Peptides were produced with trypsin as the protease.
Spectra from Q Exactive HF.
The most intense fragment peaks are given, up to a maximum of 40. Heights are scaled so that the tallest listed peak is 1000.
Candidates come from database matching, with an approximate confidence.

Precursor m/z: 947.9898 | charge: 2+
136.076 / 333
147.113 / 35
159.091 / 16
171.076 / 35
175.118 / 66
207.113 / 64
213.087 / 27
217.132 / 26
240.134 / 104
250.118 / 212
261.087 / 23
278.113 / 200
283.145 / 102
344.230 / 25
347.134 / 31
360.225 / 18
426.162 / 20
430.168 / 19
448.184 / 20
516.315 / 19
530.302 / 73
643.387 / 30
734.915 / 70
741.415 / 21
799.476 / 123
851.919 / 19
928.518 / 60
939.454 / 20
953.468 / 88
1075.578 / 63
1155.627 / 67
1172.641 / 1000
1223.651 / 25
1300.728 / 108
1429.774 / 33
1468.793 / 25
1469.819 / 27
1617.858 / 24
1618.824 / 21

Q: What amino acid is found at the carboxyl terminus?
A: R, that is, arginine.

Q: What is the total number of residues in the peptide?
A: It has 17 residues.

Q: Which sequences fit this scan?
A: NYSTEKPFEGVIGNIAR - firm, 99%

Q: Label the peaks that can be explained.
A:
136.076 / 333 imm Y
147.113 / 35 ?
159.091 / 16 ?
171.076 / 35 ?
175.118 / 66 y1
207.113 / 64 ?
213.087 / 27 ?
217.132 / 26 ?
240.134 / 104 ?
250.118 / 212 a2
261.087 / 23 b2-NH3
278.113 / 200 b2
283.145 / 102 ?
344.230 / 25 ?
347.134 / 31 b3-H2O
360.225 / 18 ?
426.162 / 20 ?
430.168 / 19 ?
448.184 / 20 b4-H2O
516.315 / 19 ?
530.302 / 73 y5
643.387 / 30 y6
734.915 / 70 ?
741.415 / 21 ?
799.476 / 123 y8
851.919 / 19 b16-H2O²⁺
928.518 / 60 y9
939.454 / 20 ?
953.468 / 88 ?
1075.578 / 63 y10
1155.627 / 67 ?
1172.641 / 1000 y11
1223.651 / 25 ?
1300.728 / 108 y12
1429.774 / 33 y13
1468.793 / 25 ?
1469.819 / 27 ?
1617.858 / 24 y15
1618.824 / 21 ?

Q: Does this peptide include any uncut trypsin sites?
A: No site was missed.

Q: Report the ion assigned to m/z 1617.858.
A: The ion y15 gives the peak at m/z 1617.858; it corresponds to the last 15 residues (STEKPFEGVIGNIAR), charge 1+.

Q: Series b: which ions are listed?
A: b2.